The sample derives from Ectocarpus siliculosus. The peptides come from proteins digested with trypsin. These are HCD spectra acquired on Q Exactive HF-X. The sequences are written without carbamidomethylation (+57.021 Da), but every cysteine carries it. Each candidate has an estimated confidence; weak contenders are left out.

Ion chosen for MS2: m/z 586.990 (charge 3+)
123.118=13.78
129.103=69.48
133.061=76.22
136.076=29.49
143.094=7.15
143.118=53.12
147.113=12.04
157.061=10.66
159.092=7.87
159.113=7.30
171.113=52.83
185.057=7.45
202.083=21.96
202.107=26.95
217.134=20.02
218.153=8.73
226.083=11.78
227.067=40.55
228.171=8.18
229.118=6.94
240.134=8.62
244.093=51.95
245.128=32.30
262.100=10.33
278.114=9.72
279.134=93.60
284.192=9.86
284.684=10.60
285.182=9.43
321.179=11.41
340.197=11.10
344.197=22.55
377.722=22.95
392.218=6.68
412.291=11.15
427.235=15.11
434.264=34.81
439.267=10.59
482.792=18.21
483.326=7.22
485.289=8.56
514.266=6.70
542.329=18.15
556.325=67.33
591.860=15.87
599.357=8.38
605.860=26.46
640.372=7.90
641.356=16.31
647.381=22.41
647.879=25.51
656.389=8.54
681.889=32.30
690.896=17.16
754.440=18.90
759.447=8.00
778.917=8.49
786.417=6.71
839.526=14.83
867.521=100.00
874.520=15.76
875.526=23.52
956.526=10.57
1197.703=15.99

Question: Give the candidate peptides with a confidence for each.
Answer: ARYLHLLPFVTSVEN, 0.99

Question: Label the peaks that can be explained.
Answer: 133.061 [y1], 136.076 [imm Y], 244.093 [y2-H2O], 262.100 [y2], 321.179 [b5(2+)], 344.197 [int PFV], 377.722 [b6(2+)], 434.264 [b7(2+)], 482.792 [b8(2+)], 556.325 [b9(2+)], 605.860 [b10(2+)], 641.356 [b5], 647.381 [b11-H2O(2+)], 647.879 [b11-NH3(2+)], 656.389 [b11(2+)], 690.896 [b12-H2O(2+)], 754.440 [b6], 839.526 [a7], 867.521 [b7]

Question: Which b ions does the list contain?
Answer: b5, b6, b7, b8, b9, b10 and b11.